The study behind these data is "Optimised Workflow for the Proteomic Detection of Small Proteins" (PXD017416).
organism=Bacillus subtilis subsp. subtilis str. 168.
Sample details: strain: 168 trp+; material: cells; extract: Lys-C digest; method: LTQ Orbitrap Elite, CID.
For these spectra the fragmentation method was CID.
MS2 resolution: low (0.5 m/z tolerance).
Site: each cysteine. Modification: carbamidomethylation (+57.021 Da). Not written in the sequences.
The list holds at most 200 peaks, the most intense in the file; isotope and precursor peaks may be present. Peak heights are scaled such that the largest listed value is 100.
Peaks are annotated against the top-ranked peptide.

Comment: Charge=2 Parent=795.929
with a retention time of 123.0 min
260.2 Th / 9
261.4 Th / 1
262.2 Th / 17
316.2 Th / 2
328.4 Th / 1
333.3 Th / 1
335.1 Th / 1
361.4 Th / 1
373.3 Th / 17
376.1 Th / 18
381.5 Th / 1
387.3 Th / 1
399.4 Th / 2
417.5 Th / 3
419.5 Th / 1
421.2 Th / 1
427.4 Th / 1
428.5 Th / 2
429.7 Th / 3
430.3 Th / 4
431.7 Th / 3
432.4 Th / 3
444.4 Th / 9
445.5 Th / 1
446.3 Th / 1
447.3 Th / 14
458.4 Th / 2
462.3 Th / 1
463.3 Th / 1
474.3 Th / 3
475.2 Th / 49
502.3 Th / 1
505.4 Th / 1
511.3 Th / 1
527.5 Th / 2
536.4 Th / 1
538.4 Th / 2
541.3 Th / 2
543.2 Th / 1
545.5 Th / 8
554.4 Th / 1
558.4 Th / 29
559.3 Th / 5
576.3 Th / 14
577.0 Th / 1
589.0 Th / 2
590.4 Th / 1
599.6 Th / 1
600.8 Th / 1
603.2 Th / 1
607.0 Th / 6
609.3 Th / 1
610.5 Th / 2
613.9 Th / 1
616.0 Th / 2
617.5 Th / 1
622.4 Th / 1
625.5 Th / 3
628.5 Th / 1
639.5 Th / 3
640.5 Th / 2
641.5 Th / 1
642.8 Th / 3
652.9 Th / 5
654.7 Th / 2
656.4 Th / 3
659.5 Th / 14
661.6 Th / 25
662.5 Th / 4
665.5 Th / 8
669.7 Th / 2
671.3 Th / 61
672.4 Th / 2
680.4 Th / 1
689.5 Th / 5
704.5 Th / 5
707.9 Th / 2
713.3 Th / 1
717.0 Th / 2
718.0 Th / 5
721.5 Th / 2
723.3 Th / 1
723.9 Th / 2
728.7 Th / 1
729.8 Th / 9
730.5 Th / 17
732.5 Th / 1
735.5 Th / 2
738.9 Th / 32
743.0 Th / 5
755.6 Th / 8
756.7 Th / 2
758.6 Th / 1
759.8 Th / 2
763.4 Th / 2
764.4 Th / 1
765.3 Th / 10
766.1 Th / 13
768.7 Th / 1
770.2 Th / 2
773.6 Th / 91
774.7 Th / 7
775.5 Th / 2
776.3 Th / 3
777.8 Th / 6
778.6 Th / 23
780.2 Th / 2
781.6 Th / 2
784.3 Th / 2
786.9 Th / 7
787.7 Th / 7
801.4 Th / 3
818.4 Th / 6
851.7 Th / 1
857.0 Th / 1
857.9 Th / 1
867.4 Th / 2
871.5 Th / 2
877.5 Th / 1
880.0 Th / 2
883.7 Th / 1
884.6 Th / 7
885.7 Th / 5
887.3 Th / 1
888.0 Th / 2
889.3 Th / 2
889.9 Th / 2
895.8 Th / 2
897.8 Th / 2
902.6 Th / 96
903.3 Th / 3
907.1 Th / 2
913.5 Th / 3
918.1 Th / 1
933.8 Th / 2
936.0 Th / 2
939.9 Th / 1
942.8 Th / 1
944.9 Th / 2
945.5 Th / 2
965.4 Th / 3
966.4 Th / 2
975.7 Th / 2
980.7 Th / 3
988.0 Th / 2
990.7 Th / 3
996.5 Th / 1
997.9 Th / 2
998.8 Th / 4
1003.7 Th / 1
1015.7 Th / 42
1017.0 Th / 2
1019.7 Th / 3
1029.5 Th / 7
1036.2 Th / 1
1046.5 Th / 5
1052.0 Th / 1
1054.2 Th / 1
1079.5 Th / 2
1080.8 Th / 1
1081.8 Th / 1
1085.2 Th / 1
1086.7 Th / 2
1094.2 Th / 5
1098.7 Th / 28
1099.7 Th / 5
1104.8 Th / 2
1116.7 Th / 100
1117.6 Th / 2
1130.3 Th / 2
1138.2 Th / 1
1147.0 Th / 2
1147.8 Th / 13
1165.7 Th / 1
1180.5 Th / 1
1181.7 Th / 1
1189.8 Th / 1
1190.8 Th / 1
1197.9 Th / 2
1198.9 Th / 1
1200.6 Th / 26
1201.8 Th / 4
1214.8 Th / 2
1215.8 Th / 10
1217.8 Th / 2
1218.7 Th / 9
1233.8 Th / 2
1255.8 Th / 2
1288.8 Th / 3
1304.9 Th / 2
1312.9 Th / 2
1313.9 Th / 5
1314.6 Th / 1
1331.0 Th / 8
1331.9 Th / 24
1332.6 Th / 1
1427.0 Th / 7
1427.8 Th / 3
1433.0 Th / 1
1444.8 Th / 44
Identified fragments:
- 260.2: y2 +LK
- 373.3: y3 +L
- 444.4: y4 +A
- 545.5: y5 +T
- 659.5: y6 +N
- 773.6: y7 +N
- 902.6: y8 +E
- 1015.7: y9 +L
- 1116.7: y10 +T
- 1215.8: y11 +V
- 738.9: y13(2+) +FN
- 262.2: b2 +(carb)-AF
- 376.1: b3 +N
- 475.2: b4 +V
- 576.3: b5 +T
- 689.5: b6 +L
- 818.4: b7 +E
- 1046.5: b9 +NN
- 1147.8: b10 +T
- 1218.7: b11 +A
- 1331.9: b12 +L
- 1444.8: b13 +L
- 755.6: y7-H2O
- 884.6: y8-H2O
- 1098.7: y10-H2O
- 458.4: b4-NH3
- 558.4: b5-H2O
- 671.3: b6-H2O
- 801.4: b7-NH3
- 1029.5: b9-NH3
- 1200.6: b11-H2O
- 447.3: a4
- 661.6: a6
- 445.5: y4 13C
- 756.7: y7-H2O 13C
- 774.7: y7 13C
- 885.7: y8-H2O 13C
- 1117.6: y10 13C
Putative peptide: (carb)-AFNVTLENNTALLK
Assignment confidence: probable, 90%
Other candidates: none found
Modified residues: carbamylation on the N-terminus
Bond coverage: 13 of 13
Protein match: Manganese-dependent inorganic pyrophosphatase (ppaC, P37487)
Protein positions: 277-290
Protein's organism: Bacillus subtilis